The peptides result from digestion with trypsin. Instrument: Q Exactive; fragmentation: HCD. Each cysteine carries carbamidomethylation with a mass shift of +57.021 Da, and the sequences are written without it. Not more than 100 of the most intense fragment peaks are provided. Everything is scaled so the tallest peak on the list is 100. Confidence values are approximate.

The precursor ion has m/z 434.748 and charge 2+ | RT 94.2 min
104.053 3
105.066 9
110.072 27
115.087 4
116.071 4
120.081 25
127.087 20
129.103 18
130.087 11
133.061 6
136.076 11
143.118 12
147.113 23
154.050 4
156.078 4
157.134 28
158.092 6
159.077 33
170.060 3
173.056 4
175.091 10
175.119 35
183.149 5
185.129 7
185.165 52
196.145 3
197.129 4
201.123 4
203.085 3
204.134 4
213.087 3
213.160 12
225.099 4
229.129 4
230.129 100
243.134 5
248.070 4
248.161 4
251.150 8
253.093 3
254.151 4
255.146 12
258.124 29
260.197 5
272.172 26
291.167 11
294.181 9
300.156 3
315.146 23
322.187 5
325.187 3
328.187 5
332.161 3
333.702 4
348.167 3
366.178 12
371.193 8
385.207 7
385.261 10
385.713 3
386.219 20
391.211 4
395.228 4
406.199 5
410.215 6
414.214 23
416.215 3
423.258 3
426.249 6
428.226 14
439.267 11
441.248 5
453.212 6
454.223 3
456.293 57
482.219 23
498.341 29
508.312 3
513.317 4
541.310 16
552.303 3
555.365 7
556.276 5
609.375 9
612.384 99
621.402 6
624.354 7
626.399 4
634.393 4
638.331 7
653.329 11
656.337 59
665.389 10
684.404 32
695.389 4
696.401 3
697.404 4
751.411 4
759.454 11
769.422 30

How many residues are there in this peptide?
Number of residues: 8.

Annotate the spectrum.
H immonium	110.072
y1-H2O	129.103
y1-NH3	130.087
y1	147.113
a2	185.165
y2	204.134
b2	213.160
y3	291.167
b3	328.187
int(DLH)	366.178
y4-H2O	410.215
b4-H2O	423.258
y4	428.226
int(DLHS)	453.212
y5	541.310
y6-H2O	638.331
y6	656.337
y7-H2O	751.411
y7	769.422

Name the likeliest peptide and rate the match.
VLDLHSGK
Conf.: good, 95%

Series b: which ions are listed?
b2 and b3.

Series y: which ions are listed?
y1, y2, y3, y4, y5, y6 and y7.

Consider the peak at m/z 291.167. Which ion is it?
It is y3 at m/z 291.167: the last 3 residues (SGK), charge 1+.